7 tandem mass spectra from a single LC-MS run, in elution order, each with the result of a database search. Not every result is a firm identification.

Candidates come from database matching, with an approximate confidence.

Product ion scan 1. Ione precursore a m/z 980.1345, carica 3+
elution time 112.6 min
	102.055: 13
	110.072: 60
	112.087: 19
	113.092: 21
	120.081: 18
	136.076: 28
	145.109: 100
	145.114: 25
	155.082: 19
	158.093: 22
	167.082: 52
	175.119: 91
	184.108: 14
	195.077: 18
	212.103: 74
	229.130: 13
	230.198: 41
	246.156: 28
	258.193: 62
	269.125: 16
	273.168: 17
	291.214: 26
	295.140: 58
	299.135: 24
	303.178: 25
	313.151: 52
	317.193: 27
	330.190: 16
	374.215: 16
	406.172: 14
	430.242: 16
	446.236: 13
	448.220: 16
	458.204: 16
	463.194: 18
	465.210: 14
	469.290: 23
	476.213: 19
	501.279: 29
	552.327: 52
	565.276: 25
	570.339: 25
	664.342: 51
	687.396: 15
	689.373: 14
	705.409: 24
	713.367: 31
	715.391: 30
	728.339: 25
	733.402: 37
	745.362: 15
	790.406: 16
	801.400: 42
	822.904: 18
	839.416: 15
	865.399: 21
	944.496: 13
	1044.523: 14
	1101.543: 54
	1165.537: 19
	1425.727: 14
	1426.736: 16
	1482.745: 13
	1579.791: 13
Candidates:
#1 (+144.10)-LPNTYPNS(+79.97)PSPGPGGLGGSVHYATM(+15.99)AR (70%)
#2 (+144.10)-LPNTYPNSPS(+79.97)PGPGGLGGSVHYATM(+15.99)AR (15%)
Fragment assignments, assuming the first: imm(H) at 110.072, imm(R-NH3) at 112.087, imm(Y) at 136.076, cleaved tag at 145.109, y_1-NH3 at 158.093, y_1 at 175.119, internal-GPG at 212.103, y_2-NH3 at 229.130, a_1 at 230.198, y_2 at 246.156, b_1 at 258.193, internal-GPGG at 269.125, internal-PNT-H2O at 295.140, internal-PNT at 313.151, y_4-CH4SO at 430.242, b_3 at 469.290, internal-PNTY at 476.213, y_5-CH4SO at 501.279, b_4-H2O at 552.327, y_5 at 565.276, b_4 at 570.339, y_6-CH4SO at 664.342, a_5 at 705.409, y_15-CH4SO++ at 713.367, b_5-H2O at 715.391, y_6 at 728.339, b_5 at 733.402, y_15++ at 745.362, y_7-CH4SO at 801.400, y_7 at 865.399, b_7 at 944.496, y_10-CH4SO at 1044.523, y_11-CH4SO at 1101.543, y_11 at 1165.537, y_15-CH4SO at 1425.727, y_15-CH4SO M+1 at 1426.736, y_16-CH4SO at 1482.745, y_17-CH4SO at 1579.791

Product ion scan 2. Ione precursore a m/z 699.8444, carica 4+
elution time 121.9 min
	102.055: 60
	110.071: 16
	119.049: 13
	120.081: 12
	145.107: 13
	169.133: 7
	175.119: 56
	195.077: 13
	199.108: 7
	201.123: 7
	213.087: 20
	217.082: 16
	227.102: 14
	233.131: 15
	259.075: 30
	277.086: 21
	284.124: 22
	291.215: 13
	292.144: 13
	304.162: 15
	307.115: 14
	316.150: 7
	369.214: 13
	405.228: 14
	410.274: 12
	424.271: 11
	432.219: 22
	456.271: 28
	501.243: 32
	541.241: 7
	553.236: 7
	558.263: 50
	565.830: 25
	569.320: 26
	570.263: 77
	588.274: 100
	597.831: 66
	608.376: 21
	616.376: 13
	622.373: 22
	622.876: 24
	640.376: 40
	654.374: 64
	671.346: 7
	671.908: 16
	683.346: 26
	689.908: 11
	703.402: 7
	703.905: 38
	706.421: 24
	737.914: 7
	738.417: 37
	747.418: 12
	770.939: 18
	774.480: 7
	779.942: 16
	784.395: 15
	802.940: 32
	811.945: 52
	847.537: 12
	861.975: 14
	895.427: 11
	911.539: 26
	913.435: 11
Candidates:
#1 (+144.10)-M(+15.99)LPK(+144.10)HPEGIVSEVEM(+15.99)LSS(+79.97)QER (95%)
Chemical formula: C110[13C]6H195N30[15N]2O41PS2; Calculated mass: 2795.3479 Da
Fragment assignments: imm(E) at 102.055, imm(H) at 110.071, y_1 at 175.119, internal-PE-CO at 199.108, internal-LS at 201.123, internal-SE at 217.082, internal-PE at 227.102, internal-EM(+15.99)-H2O at 259.075, internal-EM(+15.99) at 277.086, internal-PEG at 284.124, b_1 at 292.144, y_2 at 304.162, internal-VSE at 316.150, b_2 at 405.228, y_3 at 432.219, b_5++ at 456.271, y_4-H3PO4 at 501.243, b_7++ at 569.320, y_5-H3PO4 at 588.274, b_8++ at 597.831, b_9++ at 654.374, b_10++ at 703.905, b_11-H2O++ at 738.417, b_11++ at 747.418, b_4 at 774.480, b_12-H2O++ at 802.940, b_12++ at 811.945, b_5-CH4SO at 847.537, b_5 at 911.539

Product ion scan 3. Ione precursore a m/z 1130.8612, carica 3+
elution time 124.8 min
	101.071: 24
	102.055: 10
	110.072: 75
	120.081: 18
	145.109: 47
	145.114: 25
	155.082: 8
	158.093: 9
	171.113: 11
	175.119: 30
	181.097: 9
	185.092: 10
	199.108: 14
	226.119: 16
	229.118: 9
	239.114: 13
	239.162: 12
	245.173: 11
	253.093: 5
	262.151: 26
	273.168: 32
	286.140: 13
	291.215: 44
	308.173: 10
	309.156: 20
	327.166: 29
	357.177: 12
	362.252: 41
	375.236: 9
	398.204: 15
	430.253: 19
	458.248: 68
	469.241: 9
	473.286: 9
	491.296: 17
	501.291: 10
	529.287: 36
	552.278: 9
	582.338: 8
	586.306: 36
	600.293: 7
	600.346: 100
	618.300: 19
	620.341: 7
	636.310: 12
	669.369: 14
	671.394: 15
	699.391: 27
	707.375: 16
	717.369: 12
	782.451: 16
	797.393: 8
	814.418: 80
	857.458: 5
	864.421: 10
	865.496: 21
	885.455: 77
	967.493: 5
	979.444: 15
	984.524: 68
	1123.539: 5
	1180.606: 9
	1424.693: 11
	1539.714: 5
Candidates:
#1 (+144.10)-QGQAGLDAVPTQAATHDNEWEM(+15.99)LS(+79.97)PQLSR (99%)
Chemical formula: C137[13C]3H221N41[15N]O52PS; Calculated mass: 3389.5469 Da
Fragment assignments: imm(Q) at 101.071, imm(E) at 102.055, imm(H) at 110.072, cleaved tag at 145.109, y_1-NH3 at 158.093, internal-GL at 171.113, y_1 at 175.119, internal-PT-H2O at 181.097, internal-PT at 199.108, internal-PQ at 226.119, internal-LD at 229.118, internal-TH at 239.114, a_1 at 245.173, internal-HD at 253.093, y_2 at 262.151, b_1 at 273.168, internal-GLD at 286.140, internal-PTQ-H2O at 309.156, internal-PTQ at 327.166, internal-AGLD at 357.177, y_3 at 375.236, internal-PTQA at 398.204, a_3 at 430.253, b_3 at 458.248, internal-PTQAA at 469.241, a_4 at 501.291, b_4 at 529.287, y_5-H2O at 582.338, b_5 at 586.306, y_5 at 600.346, y_6-H3PO4 at 669.369, a_6 at 671.394, b_6 at 699.391, y_7-H3PO4 at 782.451, b_7-NH3 at 797.393, b_7 at 814.418, a_8 at 857.458, b_8 at 885.455, b_9-NH3 at 967.493, b_9 at 984.524

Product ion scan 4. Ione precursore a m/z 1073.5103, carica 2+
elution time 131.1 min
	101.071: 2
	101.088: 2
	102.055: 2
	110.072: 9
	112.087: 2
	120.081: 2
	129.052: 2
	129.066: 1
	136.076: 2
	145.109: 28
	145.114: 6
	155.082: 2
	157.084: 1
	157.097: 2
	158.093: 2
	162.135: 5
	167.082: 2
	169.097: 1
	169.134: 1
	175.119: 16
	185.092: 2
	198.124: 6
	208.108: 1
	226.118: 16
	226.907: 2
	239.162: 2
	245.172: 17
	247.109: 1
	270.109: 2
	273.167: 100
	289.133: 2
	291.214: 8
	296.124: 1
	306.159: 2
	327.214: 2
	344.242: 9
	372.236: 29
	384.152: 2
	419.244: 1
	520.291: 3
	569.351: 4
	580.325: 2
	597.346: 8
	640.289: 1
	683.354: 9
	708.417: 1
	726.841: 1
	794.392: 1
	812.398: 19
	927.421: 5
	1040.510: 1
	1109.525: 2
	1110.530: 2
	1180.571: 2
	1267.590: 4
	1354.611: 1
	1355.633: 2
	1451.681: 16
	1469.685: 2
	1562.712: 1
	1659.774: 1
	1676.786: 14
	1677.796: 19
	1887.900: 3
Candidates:
#1 (+144.10)-QVPQPSSAS(+79.97)LDEYTLMR (90%)
#2 (+144.10)-QVPQPSS(+79.97)ASLDEYTLMR (5%)
Chemical formula: C86[13C]3H145N23[15N]O33PS; Calculated mass: 2144.9935 Da
Fragment assignments, assuming the first: imm(Q) at 101.071, imm(E) at 102.055, imm(R-NH3) at 112.087, imm(Y) at 136.076, cleaved tag at 145.109, internal-PS-CO at 157.097, y_1-NH3 at 158.093, internal-PS-H2O at 167.082, y_1 at 175.119, internal-PS at 185.092, internal-PQ-CO at 198.124, internal-PQ at 226.118, a_1 at 245.172, b_1 at 273.167, y_2-NH3 at 289.133, y_2 at 306.159, a_2 at 344.242, b_2 at 372.236, y_3 at 419.244, y_4 at 520.291, a_4 at 569.351, b_4-NH3 at 580.325, b_4 at 597.346, y_5 at 683.354, y_6-H2O at 794.392, y_6 at 812.398, y_7 at 927.421, y_8 at 1040.510, y_9-H3PO4 at 1109.525, y_9-H3PO4 M+1 at 1110.530, y_10-H3PO4 at 1180.571, y_11-H3PO4 at 1267.590, y_13-H3PO4 at 1451.681, y_15-H3PO4 at 1676.786, y_15-H3PO4 M+1 at 1677.796

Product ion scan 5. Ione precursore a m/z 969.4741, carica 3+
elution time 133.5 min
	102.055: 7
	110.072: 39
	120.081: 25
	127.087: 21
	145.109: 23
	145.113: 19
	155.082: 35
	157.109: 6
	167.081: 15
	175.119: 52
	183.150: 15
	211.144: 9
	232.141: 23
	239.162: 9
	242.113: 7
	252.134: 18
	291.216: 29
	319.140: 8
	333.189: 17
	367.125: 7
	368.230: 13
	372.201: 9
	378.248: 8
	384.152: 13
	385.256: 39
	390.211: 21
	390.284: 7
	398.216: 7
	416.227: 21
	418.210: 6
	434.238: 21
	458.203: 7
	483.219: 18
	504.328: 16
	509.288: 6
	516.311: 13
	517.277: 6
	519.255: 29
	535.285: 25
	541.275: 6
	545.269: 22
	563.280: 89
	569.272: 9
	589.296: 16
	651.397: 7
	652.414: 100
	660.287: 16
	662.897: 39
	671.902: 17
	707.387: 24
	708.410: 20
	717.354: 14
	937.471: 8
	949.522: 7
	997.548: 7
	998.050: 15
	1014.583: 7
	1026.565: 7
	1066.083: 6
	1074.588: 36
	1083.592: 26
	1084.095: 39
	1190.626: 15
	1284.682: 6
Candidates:
#1 (+144.10)-STTEPGPPGYSVS(+79.97)PPVPGRS(+79.97)PGLPIR (50%)
#2 (+144.10)-STTEPGPPGYS(+79.97)VSPPVPGRS(+79.97)PGLPIR (20%)
#3 (+144.10)-STTEPGPPGY(+79.97)SVSPPVPGRS(+79.97)PGLPIR (15%)
Fragment assignments, assuming the first: imm(E) at 102.055, cleaved tag at 145.109, y_1-H2O at 157.109, y_1 at 175.119, b_1 at 232.141, internal-PGP at 252.134, b_2 at 333.189, y_3-NH3 at 368.230, y_3 at 385.256, b_3-H2O at 416.227, b_3 at 434.238, y_10-H3PO4++ at 516.311, a_4 at 535.285, b_4-H2O at 545.269, b_4 at 563.280, internal-PGPPGY at 569.272, y_6 at 652.414, y_13-H3PO4++ at 662.897, b_6 at 717.354

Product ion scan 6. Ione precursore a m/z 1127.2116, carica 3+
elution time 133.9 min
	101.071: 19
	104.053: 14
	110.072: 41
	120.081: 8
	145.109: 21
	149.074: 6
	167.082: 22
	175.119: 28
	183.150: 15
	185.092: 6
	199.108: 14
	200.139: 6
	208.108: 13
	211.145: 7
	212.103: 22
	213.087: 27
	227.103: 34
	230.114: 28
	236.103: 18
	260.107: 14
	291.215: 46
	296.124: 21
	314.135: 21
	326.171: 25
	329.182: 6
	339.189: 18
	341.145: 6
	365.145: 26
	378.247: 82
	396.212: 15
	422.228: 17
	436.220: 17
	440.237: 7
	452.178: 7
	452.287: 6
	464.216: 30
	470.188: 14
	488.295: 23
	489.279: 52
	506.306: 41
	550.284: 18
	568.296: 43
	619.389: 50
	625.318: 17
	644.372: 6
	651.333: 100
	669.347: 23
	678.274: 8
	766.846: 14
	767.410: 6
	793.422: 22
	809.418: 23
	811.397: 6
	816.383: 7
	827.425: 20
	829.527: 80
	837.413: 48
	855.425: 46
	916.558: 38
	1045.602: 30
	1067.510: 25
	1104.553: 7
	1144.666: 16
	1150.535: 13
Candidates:
#1 (+144.10)-GHTQTWPDTSS(+79.97)PEVMQTQVESPLLQSK(+144.10) (70%)
#2 (+144.10)-GHTQTWPDTS(+79.97)SPEVMQTQVESPLLQSK(+144.10) (15%)
#3 (+144.10)-GHTQTWPDT(+79.97)SSPEVMQTQVESPLLQSK(+144.10) (5%)
#4 (+144.10)-GHTQTWPDTSSPEVMQT(+79.97)QVESPLLQSK(+144.10) (5%)
Fragment assignments, assuming the first: imm(Q) at 101.071, imm(M) at 104.053, imm(H) at 110.072, cleaved tag at 145.109, internal-SP-H2O at 167.082, internal-PL-CO at 183.150, internal-SP at 185.092, internal-PE-CO at 199.108, internal-PL at 211.145, internal-TQ-H2O at 212.103, internal-PD at 213.087, internal-PE at 227.103, internal-TQ at 230.114, internal-MQ at 260.107, y_1 at 291.215, internal-PDT-H2O at 296.124, internal-PDT at 314.135, b_5-H2O++ at 326.171, internal-TQV at 329.182, b_2 at 339.189, y_2 at 378.247, b_3-H2O at 422.228, b_3 at 440.237, internal-PLLQ at 452.287, y_3-H2O at 488.295, y_3-NH3 at 489.279, y_3 at 506.306, b_4-H2O at 550.284, b_4 at 568.296, y_4 at 619.389, b_5-H2O at 651.333, b_5 at 669.347, a_6 at 827.425, y_6 at 829.527, b_6-H2O at 837.413, b_6 at 855.425, y_7 at 916.558, y_8 at 1045.602, b_8 at 1067.510, y_9 at 1144.666, b_9-H2O at 1150.535

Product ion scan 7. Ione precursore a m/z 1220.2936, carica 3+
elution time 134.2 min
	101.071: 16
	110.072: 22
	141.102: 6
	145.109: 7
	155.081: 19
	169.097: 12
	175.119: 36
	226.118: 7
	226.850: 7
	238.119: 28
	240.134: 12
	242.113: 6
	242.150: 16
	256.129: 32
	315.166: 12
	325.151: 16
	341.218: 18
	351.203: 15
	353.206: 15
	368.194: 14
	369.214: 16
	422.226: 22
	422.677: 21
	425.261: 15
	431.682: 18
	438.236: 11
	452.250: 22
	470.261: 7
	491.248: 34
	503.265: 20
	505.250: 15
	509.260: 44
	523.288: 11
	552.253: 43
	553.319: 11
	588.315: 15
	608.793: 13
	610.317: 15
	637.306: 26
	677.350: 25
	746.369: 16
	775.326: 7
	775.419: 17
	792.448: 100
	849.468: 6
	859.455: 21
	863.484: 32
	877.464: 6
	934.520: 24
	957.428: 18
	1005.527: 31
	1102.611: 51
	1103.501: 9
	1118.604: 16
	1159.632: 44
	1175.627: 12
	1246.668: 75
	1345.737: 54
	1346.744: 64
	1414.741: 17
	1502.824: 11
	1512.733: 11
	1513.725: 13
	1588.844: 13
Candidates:
#1 (+144.10)-AHSS(+79.97)PASLQLGAVSPGTLTASGVVSGPAAAPAAQHLR (55%)
#2 (+144.10)-AHS(+79.97)SPASLQLGAVSPGTLTASGVVSGPAAAPAAQHLR (45%)
Fragment assignments, assuming the first: imm(Q) at 101.071, imm(H) at 110.072, internal-PA-CO at 141.102, cleaved tag at 145.109, internal-PG at 155.081, internal-PA at 169.097, y_1 at 175.119, internal-GPA at 226.118, internal-PAS-H2O at 238.119, internal-PAA at 240.134, internal-SPG at 242.113, internal-LQ at 242.150, internal-PAS at 256.129, internal-GAVS at 315.166, internal-LGAV at 341.218, b_2 at 353.206, internal-PAAQ at 368.194, internal-PASL at 369.214, b_3-H2O at 422.226, b_7-H2O++ at 422.677, y_3 at 425.261, b_7++ at 431.682, internal-PGTLT at 470.261, b_9-H3PO4++ at 503.265, internal-PAAQH at 505.250, b_4-H3PO4 at 509.260, b_9++ at 552.253, y_4 at 553.319, b_11-H3PO4++ at 588.315, b_10++ at 608.793, b_11++ at 637.306, b_6-H3PO4 at 677.350, b_6 at 775.326, y_7-NH3 at 775.419, y_7 at 792.448, y_8 at 863.484, b_8-H3PO4 at 877.464, y_9 at 934.520, b_8-H2O at 957.428, b_9-H3PO4 at 1005.527, y_11 at 1102.611, b_9 at 1103.501, b_10-H3PO4 at 1118.604, y_12 at 1159.632, b_11-H3PO4 at 1175.627, y_13 at 1246.668, y_14 at 1345.737, y_14 M+1 at 1346.744, b_14-H2O at 1512.733, b_14-NH3 at 1513.725, y_17 at 1588.844

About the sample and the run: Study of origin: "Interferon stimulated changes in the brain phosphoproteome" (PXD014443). Taxonomy: Mus musculus. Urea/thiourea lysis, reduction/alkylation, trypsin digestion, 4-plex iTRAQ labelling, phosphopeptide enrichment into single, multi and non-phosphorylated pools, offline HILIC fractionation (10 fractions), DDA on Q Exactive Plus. Conditions of this sample: material: primary astrocytes; extract: singly phosphorylated peptides; fraction: 2. The peptides come from proteins digested with trypsin.